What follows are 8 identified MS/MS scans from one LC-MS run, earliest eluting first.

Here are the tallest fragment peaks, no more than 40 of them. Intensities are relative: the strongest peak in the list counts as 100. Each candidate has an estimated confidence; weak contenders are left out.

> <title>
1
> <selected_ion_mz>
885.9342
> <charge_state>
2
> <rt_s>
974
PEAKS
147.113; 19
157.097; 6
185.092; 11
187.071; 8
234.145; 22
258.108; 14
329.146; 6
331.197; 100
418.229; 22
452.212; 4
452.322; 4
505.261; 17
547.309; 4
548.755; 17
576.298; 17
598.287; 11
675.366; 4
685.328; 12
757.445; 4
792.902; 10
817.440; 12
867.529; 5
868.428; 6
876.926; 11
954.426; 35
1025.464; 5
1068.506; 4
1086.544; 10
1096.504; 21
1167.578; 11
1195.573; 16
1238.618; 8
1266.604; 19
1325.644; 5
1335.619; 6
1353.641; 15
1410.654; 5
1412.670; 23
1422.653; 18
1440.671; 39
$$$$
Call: GEAAAERPGDAAVASSPSK (0.99)
Modifications: none
Chemical formula: C72H119N23O29
Neutral mass: 1769.854 Da
Fragment matches: 147.113 is y1, 157.097 is int SP-CO, 185.092 is int SP, 187.071 is b2, 234.145 is y2, 258.108 is b3, 329.146 is b4, 331.197 is y3, 418.229 is y4, 505.261 is y5, 548.755 is b12(2+), 576.298 is y6, 598.287 is b13(2+), 675.366 is y7, 685.328 is b7, 792.902 is y17(2+), 817.440 is y9, 876.926 is precursor-H2O(2+), 954.426 is b10, 1025.464 is b11, 1068.506 is a12, 1086.544 is y12, 1096.504 is b12, 1167.578 is a13, 1195.573 is b13, 1238.618 is a14, 1266.604 is b14, 1325.644 is a15, 1335.619 is b15-H2O, 1353.641 is b15, 1412.670 is a16, 1422.653 is b16-H2O, 1440.671 is b16

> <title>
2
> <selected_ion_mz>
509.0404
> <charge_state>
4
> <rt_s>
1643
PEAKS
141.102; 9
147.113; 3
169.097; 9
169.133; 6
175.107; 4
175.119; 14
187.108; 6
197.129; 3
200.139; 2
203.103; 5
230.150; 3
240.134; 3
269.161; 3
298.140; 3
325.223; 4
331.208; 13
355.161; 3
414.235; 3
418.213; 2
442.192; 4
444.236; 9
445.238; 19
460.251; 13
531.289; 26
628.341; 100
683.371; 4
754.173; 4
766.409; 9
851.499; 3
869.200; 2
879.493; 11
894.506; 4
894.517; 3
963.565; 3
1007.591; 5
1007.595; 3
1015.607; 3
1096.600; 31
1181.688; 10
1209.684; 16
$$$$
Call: TTKPVKPAASDLPVPAEGVR (0.90)
Modifications: none
Chemical formula: C90H153N25O28
Neutral mass: 2032.132 Da
Fragment matches: 141.102 is int PA-CO, 169.097 is int PA, 169.133 is int PV-CO, 175.107 is a2, 175.119 is y1, 197.129 is int PV, 203.103 is b2, 230.150 is int TK, 240.134 is int PAA, 298.140 is int PAE, 325.223 is int KPV, 331.208 is y3, 355.161 is int PAEG, 442.192 is int PAASD, 460.251 is y4, 531.289 is y5, 628.341 is y6, 963.565 is b10-H2O, 1096.600 is b11, 1181.688 is a12, 1209.684 is b12

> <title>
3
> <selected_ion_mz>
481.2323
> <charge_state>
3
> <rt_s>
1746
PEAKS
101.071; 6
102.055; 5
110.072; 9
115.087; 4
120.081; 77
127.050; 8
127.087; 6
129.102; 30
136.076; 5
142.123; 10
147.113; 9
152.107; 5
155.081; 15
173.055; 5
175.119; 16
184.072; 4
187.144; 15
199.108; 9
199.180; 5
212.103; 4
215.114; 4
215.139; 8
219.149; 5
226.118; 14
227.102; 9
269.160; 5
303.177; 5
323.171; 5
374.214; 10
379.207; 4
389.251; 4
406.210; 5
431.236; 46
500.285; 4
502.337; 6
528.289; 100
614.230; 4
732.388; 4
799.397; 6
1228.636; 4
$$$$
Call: GDGGPPGATGFPGAAGR (0.90)
Modifications: none
Chemical formula: C61H92N20O21
Neutral mass: 1440.675 Da
Fragment matches: 120.081 is immonium F, 127.087 is int GP-CO, 155.081 is int GP, 173.055 is b2, 175.119 is y1, 212.103 is int GGP, 215.114 is y2-NH3, 226.118 is int PGA, 303.177 is y3, 323.171 is int PPGA, 374.214 is y4, 431.236 is y5, 528.289 is y6

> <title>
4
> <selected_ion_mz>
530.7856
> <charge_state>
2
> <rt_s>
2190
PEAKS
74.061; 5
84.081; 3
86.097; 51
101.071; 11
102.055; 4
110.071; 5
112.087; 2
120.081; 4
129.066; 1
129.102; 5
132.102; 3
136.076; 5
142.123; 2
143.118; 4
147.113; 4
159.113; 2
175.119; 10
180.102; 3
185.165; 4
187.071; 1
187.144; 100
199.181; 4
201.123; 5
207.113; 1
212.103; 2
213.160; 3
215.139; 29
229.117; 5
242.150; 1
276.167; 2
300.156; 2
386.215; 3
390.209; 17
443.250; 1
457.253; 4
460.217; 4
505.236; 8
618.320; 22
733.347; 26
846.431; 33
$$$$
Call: TLLDIDNTR (0.95); or TLLDLDNTR (0.05)
The I/L forms fit the peaks equally well.
Modifications: none
Chemical formula: C44H77N13O17
Neutral mass: 1059.557 Da
Fragment matches (best match): 74.061 is a1, 86.097 is immonium L/I, 112.087 is immonium R-NH3, 175.119 is y1, 187.144 is a2, 201.123 is int LD-CO, 215.139 is b2, 229.117 is int LD, 276.167 is y2, 390.209 is y3, 443.250 is b4, 505.236 is y4, 618.320 is y5, 733.347 is y6, 846.431 is y7

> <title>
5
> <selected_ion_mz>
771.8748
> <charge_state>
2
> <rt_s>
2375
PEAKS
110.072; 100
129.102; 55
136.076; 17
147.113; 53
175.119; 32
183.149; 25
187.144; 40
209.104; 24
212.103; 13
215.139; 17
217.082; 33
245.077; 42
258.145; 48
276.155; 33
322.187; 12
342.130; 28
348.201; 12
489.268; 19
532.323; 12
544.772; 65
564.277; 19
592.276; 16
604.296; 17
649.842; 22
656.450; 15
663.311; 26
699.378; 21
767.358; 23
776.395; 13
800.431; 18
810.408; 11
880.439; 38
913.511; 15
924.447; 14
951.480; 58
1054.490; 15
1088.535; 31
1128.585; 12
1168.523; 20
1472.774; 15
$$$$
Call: DEPLHALYDNVEK (0.99)
Modifications: none
Chemical formula: C68H103N17O24
Neutral mass: 1541.735 Da
Fragment matches: 110.072 is immonium H, 129.102 is y1-H2O, 136.076 is immonium Y, 147.113 is y1, 209.104 is int HA, 217.082 is a2, 245.077 is b2, 258.145 is y2-H2O, 276.155 is y2, 322.187 is int LHA, 342.130 is b3, 348.201 is int PLH, 489.268 is y4, 532.323 is int PLHAL, 544.772 is y9(2+), 564.277 is a5, 592.276 is b5, 604.296 is y5, 649.842 is y11(2+), 663.311 is b6, 767.358 is y6, 776.395 is b7, 880.439 is y7, 951.480 is y8, 1054.490 is b9, 1088.535 is y9, 1168.523 is b10

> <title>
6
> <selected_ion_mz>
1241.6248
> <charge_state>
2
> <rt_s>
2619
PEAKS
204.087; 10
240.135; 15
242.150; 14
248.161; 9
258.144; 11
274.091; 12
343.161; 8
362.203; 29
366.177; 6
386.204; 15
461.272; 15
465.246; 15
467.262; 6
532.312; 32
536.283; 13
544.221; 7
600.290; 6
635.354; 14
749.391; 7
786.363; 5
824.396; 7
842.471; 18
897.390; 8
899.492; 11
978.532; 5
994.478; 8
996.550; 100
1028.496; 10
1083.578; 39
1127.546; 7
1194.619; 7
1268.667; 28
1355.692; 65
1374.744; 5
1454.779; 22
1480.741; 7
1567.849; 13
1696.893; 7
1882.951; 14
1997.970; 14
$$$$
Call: GSIQVDGEELVSGQSPGPNVAVNTK (0.99)
Modifications: none
Chemical formula: C104H172N30O40
Neutral mass: 2481.235 Da
Fragment matches: 240.135 is b3-H2O, 242.150 is int IQ, 248.161 is y2, 258.144 is b3, 343.161 is int QVD, 362.203 is y3, 366.177 is int PGPN, 386.204 is b4, 461.272 is y4, 465.246 is int PGPNV, 467.262 is b5-H2O, 532.312 is y5, 536.283 is int PGPNVA, 600.290 is b6, 786.363 is b8, 842.471 is y8, 897.390 is b9-H2O, 899.492 is y9, 978.532 is y10-H2O, 996.550 is y10, 1028.496 is b10, 1083.578 is y11, 1127.546 is b11, 1194.619 is y12-NH3, 1268.667 is y13, 1355.692 is y14, 1454.779 is y15, 1567.849 is y16, 1696.893 is y17, 1882.951 is y19, 1997.970 is y20

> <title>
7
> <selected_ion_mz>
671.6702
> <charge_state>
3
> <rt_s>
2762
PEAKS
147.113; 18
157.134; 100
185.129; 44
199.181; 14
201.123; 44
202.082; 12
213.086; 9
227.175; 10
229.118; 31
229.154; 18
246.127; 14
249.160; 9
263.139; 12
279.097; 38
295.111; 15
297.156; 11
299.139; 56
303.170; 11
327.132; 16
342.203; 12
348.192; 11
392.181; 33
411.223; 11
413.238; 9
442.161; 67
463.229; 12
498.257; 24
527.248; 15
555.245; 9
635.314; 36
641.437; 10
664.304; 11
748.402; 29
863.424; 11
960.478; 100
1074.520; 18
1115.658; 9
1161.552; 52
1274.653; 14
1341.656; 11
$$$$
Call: ALYYDLISNPDIHSTYK (0.99)
Modifications: none
Chemical formula: C93H137N21O29
Neutral mass: 2011.989 Da
Fragment matches: 147.113 is y1, 157.134 is a2, 185.129 is b2, 199.181 is int LI-CO, 201.123 is int IS, 202.082 is int SN, 213.086 is int PD, 227.175 is int LI, 229.118 is int DL, 279.097 is int YD, 299.139 is int YY-CO, 327.132 is int YY, 342.203 is int DLI, 348.192 is b3, 392.181 is int YDL, 411.223 is y3, 442.161 is int YYD, 463.229 is int PDIH, 498.257 is y4, 555.245 is int LYYD, 635.314 is y5, 748.402 is y6, 863.424 is y7, 960.478 is y8, 1074.520 is y9, 1161.552 is y10

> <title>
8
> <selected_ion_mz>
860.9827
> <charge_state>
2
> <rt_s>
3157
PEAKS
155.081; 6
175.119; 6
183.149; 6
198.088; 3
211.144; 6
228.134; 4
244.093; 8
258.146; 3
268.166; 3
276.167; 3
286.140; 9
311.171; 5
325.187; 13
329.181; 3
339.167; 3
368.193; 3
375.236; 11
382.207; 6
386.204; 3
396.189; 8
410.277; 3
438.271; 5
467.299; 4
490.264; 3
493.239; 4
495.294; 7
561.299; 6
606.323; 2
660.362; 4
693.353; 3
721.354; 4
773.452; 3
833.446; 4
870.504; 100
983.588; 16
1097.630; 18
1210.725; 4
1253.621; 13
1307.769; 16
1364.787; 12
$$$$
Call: EGGLGPLNIPLVADVTR (0.99)
Modifications: none
Chemical formula: C76H129N21O24
Neutral mass: 1719.951 Da
Fragment matches: 155.081 is int GP, 175.119 is y1, 183.149 is int PL-CO, 211.144 is int PL, 228.134 is int LN, 244.093 is b3, 268.166 is int LGP, 276.167 is y2, 286.140 is int VAD, 325.187 is int PLN, 339.167 is b4-H2O, 375.236 is y3, 382.207 is int GPLN, 396.189 is b5-H2O, 438.271 is int PLNI, 490.264 is y4, 493.239 is b6-H2O, 561.299 is y5, 606.323 is b7-H2O, 660.362 is y6, 721.354 is b8-NH3, 773.452 is y7, 833.446 is b9-H2O, 870.504 is y8, 983.588 is y9, 1097.630 is y10, 1210.725 is y11, 1307.769 is y12, 1364.787 is y13

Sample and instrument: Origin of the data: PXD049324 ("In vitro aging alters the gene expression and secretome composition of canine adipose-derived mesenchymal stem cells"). The sample derives from Canis lupus familiaris. Sample conditions: strain: adipose-derived mesenchymal stem cells; material: secretome (conditioned culture medium); health: healthy donor; medium: serum-free DMEM low glucose, 48 h; extract: TCA/deoxycholate protein precipitation, trypsin digest. Proteins were proteolysed with trypsin. Instrument: Q Exactive Plus.